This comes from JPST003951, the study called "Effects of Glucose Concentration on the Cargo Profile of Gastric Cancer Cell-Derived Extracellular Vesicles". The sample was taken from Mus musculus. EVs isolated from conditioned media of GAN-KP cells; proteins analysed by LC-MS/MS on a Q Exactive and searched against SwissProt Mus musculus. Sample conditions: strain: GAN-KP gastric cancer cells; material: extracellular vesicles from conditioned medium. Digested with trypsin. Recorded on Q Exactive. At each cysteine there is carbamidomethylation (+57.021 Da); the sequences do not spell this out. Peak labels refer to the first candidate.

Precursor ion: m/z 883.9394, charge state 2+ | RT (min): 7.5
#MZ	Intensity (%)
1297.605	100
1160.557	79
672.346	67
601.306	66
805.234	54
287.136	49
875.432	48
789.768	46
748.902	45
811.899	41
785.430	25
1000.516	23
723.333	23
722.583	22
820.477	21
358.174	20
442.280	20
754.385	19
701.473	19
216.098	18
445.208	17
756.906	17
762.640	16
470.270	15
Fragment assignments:
601.306 y6
672.346 y7
785.430 y8
1000.516 y10
1160.557 y11
1297.605 y12
470.270 b4
442.280 a4
875.432 prec-NH3(2+)
216.098 internal-NT
Candidate sequences: {"KNNIHCNTIAPNAGSR": "very likely"}
Formula: C71H119N27O24S
Theoretical neutral mass: 1765.8642 Da
Matched intensity: 53%
Taxon: Mus musculus
Neutral mass: 1765.864 Da
Residues whose order the peaks leave open: K1-I4, N7-T8, P11-R16